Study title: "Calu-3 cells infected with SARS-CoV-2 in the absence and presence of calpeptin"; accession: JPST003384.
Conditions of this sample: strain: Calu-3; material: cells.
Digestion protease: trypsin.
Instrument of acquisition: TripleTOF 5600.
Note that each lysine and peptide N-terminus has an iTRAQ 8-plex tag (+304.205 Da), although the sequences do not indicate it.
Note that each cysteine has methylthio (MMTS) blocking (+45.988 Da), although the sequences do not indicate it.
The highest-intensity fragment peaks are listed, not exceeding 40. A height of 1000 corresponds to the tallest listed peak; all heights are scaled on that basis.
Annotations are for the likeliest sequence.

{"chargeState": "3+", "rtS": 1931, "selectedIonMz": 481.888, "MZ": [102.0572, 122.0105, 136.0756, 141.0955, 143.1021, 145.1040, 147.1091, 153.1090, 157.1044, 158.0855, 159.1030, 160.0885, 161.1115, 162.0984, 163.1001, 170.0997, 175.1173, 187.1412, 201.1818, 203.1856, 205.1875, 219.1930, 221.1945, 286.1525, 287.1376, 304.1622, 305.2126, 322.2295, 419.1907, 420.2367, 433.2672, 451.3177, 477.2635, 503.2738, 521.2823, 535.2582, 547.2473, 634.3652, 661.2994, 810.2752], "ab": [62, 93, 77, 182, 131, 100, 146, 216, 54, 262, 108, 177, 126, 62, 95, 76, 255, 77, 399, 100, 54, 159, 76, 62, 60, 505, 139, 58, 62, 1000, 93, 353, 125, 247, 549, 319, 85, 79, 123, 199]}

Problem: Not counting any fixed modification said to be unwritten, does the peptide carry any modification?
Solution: The answer is no.

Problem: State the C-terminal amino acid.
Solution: R, that is, arginine.

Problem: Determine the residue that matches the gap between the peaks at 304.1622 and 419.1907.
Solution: Peak-to-peak difference 115.0285; matches aspartate (D), residue mass 115.0269.

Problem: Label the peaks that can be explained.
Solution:
- 175.1173: y1 +R
- 304.1622: y2 +E
- 419.1907: y3 +D
- 547.2473: y4 +Q
- 661.2994: y5 +N
- 810.2752: y6 +C
- 420.2367: b1 +D
- 521.2823: b2 +T
- 634.3652: b3 +I
- 286.1525: y2-H2O
- 287.1376: y2-NH3
- 503.2738: b2-H2O
- 305.2126: intact tag

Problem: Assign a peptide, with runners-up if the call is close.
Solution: DTICNQDER (0.99)

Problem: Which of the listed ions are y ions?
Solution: y1, y2, y3, y4, y5 and y6.

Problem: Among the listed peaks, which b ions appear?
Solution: b1, b2 and b3.